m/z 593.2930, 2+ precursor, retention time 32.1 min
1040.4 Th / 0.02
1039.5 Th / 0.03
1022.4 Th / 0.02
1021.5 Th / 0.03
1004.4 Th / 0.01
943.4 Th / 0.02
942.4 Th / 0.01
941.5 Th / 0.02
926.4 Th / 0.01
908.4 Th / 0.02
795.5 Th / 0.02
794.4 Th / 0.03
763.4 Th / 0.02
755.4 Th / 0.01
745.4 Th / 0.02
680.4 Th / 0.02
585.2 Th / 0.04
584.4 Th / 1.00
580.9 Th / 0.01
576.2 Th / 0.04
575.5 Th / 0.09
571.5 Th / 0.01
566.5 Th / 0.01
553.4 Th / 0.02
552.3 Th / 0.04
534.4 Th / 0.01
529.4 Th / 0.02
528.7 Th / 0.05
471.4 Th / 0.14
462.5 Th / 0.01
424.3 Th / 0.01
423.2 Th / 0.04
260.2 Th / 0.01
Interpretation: EDFNKEYLK, probability 0.99
Mods: none
Chemical formula: C54H80N12O18
Monoisotopic mass: 1184.5714 Da
Intensity explained: 76%
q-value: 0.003
Stretches of unproven order: L8-K9
Peak labels: 260.2: y2 | 423.2: y3 | 424.3: y3 isotope | 471.4: y7(2+) | 528.7: y8(2+) | 552.3: y4 | 553.4: y4 isotope | 584.4: precursor-18(2+) | 680.4: y5 | 794.4: y6 | 795.5: y6 isotope | 926.4: b7 | 1021.5: b8-18

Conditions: Proteins were cut into peptides with trypsin. Setup: LTQ Orbitrap Velos, CID. Expect fragment mass errors of up to 0.5 m/z.